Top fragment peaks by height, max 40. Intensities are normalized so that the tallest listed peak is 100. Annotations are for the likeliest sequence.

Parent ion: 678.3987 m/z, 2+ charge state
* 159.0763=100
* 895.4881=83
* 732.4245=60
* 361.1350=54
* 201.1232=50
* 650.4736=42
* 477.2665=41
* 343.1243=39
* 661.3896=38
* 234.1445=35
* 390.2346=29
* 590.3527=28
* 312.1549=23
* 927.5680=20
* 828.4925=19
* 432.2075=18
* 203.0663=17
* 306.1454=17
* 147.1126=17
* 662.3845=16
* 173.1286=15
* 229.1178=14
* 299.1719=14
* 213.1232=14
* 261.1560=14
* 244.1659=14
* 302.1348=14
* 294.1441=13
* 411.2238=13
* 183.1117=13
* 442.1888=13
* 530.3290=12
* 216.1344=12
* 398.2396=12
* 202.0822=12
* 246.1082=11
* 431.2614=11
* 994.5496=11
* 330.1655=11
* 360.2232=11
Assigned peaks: 147.1126 = y1, 261.1560 = y2, 360.2232 = y3, 431.2614 = y4, 530.3290 = y5, 828.4925 = y8, 927.5680 = y9, 229.1178 = b2, 330.1655 = b3, 312.1549 = b3-H2O, 411.2238 = b4-H2O, 201.1232 = a2, 299.1719 = VAQ internal, 398.2396 = VVAQ internal
Proposed peptides:
1) EVTVVAQVVAVNK | confident, 99%
PTMs: none | Molecular formula: C60H106N16O19 | Mass error: +0.6 ppm | Intensity explained: 24% | Protein: DUF5666 domain-containing protein (Rmet_1705, Q1LMP0) | Position in protein: 131-143 | Protein's organism: Cupriavidus metallidurans | Residues whose order the peaks leave open: E1-V2, A6-V8

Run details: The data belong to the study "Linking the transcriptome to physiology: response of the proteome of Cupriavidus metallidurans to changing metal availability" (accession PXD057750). The sample was taken from Cupriavidus metallidurans CH34. The sample: medium: Tris-buffered mineral salt medium with sodium gluconate. The protein sample was treated with trypsin for digestion. Instrument: Orbitrap Exploris 480 (fragmentation by HCD).